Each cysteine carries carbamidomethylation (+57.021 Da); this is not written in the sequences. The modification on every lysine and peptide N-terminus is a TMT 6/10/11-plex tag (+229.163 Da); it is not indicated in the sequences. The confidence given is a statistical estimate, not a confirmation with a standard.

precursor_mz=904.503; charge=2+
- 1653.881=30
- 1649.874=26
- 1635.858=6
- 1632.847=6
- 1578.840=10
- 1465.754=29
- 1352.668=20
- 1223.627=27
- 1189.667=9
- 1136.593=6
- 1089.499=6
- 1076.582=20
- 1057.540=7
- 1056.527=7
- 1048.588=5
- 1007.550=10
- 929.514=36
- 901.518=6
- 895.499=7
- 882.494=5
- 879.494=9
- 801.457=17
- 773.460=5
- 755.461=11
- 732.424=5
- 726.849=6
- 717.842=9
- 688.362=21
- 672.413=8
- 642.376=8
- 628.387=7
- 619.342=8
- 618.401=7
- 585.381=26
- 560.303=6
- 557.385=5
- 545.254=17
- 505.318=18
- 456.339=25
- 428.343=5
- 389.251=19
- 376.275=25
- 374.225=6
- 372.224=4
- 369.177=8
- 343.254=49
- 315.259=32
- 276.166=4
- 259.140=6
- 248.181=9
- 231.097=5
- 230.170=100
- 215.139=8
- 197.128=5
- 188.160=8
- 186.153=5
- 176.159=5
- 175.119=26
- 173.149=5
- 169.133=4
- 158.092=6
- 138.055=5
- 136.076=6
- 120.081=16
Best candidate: LLESEQFLTELTR
How sure: 99%
Modified residues: only the fixed ones | Share of listed intensity explained: 65% | Protein match: Signal recognition particle 14 kDa protein (SRP14, P37108) | Location: 3-15 | Species: Homo sapiens | Peptide ends: one end was not made by the enzyme | Stretches of unproven order: T9-E10
Interpreted peaks: 175.119 is y1 +R | 276.166 is y2 +T | 389.251 is y3 +L | 619.342 is y5 +TE | 732.424 is y6 +L | 879.494 is y7 +F | 1007.550 is y8 +Q | 1136.593 is y9 +E | 1223.627 is y10 +S | 1352.668 is y11 +E | 1465.754 is y12 +L | 343.254 is b1 +L | 456.339 is b2 +L | 585.381 is b3 +E | 672.413 is b4 +S | 801.457 is b5 +E | 929.514 is b6 +Q | 1076.582 is b7 +F | 1189.667 is b8 +L | 158.092 is y1-NH3 | 259.140 is y2-NH3 | 372.224 is y3-NH3 | 315.259 is a1 | 428.343 is a2 | 557.385 is a3 | 773.460 is a5 | 901.518 is a6 | 1048.588 is a7 | 895.499 is parent-H2O^2 | 197.128 is internal-LT-H2O | 215.139 is internal-LT | 231.097 is internal-TE | 120.081 is immonium F | 230.170 is whole tag

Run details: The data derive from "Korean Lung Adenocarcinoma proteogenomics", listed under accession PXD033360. Biological source: Homo sapiens. The sample: material: lung tissue; clinical group: never-smoker lung adenocarcinoma without EGFR or ALK alteration; extract: tryptic peptides, high-pH reversed-phase fraction, global proteome; fraction: 20. For digestion, trypsin was used. Fragmentation was carried out by HCD, with Q Exactive as the instrument.